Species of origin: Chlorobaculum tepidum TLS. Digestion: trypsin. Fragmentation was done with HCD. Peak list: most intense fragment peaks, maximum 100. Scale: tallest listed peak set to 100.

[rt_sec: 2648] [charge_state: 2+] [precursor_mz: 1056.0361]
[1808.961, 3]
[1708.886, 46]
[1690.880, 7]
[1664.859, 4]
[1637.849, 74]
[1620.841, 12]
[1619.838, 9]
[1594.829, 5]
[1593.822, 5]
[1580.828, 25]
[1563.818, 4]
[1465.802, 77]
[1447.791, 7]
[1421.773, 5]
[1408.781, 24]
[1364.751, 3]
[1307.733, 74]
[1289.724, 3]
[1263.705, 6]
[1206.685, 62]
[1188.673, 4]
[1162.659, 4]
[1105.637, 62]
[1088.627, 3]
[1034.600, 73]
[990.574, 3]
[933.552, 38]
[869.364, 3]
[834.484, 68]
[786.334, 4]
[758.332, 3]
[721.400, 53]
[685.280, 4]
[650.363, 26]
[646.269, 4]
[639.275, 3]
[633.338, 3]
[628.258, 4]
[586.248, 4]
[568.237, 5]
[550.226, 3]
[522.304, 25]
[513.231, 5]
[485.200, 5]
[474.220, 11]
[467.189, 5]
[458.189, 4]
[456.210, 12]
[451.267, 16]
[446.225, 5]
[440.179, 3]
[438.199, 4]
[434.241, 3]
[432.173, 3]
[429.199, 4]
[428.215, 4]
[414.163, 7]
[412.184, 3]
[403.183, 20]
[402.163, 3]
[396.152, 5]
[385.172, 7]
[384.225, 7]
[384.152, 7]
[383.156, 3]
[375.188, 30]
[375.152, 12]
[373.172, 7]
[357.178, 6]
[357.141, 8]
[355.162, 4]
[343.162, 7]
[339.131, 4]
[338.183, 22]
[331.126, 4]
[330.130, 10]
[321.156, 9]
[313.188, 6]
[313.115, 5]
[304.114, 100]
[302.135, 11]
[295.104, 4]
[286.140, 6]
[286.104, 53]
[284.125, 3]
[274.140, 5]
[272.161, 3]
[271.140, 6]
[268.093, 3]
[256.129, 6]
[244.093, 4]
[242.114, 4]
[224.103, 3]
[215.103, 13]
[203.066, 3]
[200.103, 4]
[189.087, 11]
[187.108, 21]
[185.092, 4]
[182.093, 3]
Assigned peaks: y2 +YR = 338.18 | y3 +I = 451.27 | y4 +A = 522.30 | y5 +Q = 650.36 | y6 +A = 721.40 | y7 +L = 834.48 | y8 +V = 933.55 | y9 +T = 1034.60 | y10 +A = 1105.64 | y11 +T = 1206.69 | y12 +T = 1307.73 | y13 +T = 1408.78 | y14 +G = 1465.80 | y15 +D = 1580.83 | y16 +G = 1637.85 | y17 +A = 1708.89 | b2 +TS = 189.09 | b3 +D = 304.11 | b4 +V = 403.18 | b5 +A = 474.22 | b7 +GD = 646.27 | y2-NH3 = 321.16 | y3-NH3 = 434.24 | y5-NH3 = 633.34 | y11-H2O = 1188.67 | y12-H2O = 1289.72 | y14-H2O = 1447.79 | y16-H2O = 1619.84 | y17-H2O = 1690.88 | b3-H2O = 286.10 | b4-H2O = 385.17 | b5-H2O = 456.21 | b6-H2O = 513.23 | b7-H2O = 628.26 | b8-H2O = 685.28 | b9-H2O = 786.33 | a4 = 375.19 | a5 = 446.23 | int DV-CO = 187.11 | int AQ = 200.10 | int SD = 203.07 | int DV = 215.10 | int AGD = 244.09 | int TTA-H2O = 256.13 | int AQA = 271.14 | int ATV = 272.16 | int TTA = 274.14 | int SDV-H2O = 284.13 | int DVA = 286.14 | int SDV = 302.14 | int LAQ = 313.19 | int GDGT = 331.13 | int DVAG = 343.16 | int SDVA = 373.17 | int DGTT = 375.15 | int LAQA = 384.23 | y16-H2O iso1 = 1620.84
Sequence: TSDVAGDGTTTATVLAQAIYR
Confidence: confident, 99%
Mods: none | Mass error: +1.6 ppm | Matched intensity: 87% | Bond coverage: 18 of 20 | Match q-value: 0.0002 | Source protein: Chaperonin GroEL (groEL, Q8KF02) | Organism: Chlorobaculum tepidum